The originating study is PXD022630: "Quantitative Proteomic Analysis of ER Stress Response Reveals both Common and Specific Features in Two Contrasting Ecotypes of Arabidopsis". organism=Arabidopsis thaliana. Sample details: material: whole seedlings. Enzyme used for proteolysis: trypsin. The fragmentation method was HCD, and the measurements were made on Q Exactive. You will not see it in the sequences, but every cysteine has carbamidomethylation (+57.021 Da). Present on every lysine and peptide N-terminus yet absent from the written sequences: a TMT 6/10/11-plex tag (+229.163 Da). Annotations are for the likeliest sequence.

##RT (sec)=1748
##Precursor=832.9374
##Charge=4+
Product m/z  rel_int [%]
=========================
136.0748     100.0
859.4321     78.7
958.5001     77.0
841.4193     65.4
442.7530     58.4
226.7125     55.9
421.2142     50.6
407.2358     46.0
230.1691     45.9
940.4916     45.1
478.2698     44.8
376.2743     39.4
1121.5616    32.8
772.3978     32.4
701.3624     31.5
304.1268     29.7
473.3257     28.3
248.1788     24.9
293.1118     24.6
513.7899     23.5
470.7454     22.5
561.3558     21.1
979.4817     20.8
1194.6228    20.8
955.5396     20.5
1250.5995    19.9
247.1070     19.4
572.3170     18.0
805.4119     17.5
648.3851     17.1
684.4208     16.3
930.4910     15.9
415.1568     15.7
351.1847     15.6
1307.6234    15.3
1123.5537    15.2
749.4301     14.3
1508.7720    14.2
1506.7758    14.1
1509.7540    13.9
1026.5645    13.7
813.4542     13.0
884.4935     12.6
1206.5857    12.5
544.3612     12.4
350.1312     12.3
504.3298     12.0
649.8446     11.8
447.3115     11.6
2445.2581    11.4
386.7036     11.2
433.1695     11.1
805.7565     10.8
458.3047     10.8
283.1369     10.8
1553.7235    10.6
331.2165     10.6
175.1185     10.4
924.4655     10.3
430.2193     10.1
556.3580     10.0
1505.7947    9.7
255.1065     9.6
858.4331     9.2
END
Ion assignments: cleaved tag 230.1691; y1+ 376.2743; y2+ 447.3115; y3+ 504.3298; b4+ 556.3580; y4+ 561.3558; y5+ 648.3851; b5+ 684.4208; y6+ 749.4301; b6+ 813.4542; b7+ 884.4935; b8+ 955.5396; y8+ 979.4817; b9+ 1026.5645; b11-NH3+ 1194.6228; y24+ 2445.2581
What it could be:
1. ALAAQEAAAANSAIPGQGTTINVDDTSGGAK (90%)
Monoisotopic mass: 3327.7312 Da
Error: -3.2 ppm
Share of listed intensity explained: 19%
Protein: Ras-related protein RABA2c (RABA2C, Q96283)
Species: Arabidopsis thaliana